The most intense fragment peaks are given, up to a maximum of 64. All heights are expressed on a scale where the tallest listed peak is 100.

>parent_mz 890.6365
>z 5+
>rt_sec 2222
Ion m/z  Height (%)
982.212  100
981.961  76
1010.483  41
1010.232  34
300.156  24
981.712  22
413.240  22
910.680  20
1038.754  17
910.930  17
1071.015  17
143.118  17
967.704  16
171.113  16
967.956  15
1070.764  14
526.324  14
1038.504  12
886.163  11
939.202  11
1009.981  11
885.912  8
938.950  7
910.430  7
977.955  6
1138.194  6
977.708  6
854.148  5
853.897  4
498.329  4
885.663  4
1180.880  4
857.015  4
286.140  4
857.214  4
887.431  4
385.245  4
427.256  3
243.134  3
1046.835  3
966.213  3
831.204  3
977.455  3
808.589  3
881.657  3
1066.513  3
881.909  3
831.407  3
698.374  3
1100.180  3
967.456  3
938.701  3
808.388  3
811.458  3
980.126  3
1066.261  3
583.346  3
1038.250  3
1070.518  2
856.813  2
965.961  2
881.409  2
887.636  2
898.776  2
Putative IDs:
1. AVELLGDIVQNC[Carbamidomethyl]SLEDSQIEKERDVILREM[Oxidation]QENDASMR (35%)
2. AVELLGDIVQNC[Carbamidomethyl]SLEDSQIEKERDVILREMQENDASM[Oxidation]R (25%)
Localization is not certain.
Observed mass: 4448.146 Da
Ions assigned (top candidate): 171.113 (b2); 300.156 (b3); 413.240 (b4); 526.324 (b5); 583.346 (b6); 698.374 (b7); 811.458 (b8); 143.118 (a2); 385.245 (a4); 498.329 (a5)

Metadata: Sample species: Homo sapiens. Recorded for this sample: clinical group: histologically normal; time: fetal; material: ovary; extract: basic reversed-phase peptide fractionation; method: basic reversed-phase fractionation, LTQ Orbitrap Velos; fraction: 24. Proteolysis: trypsin. Fragmented using HCD.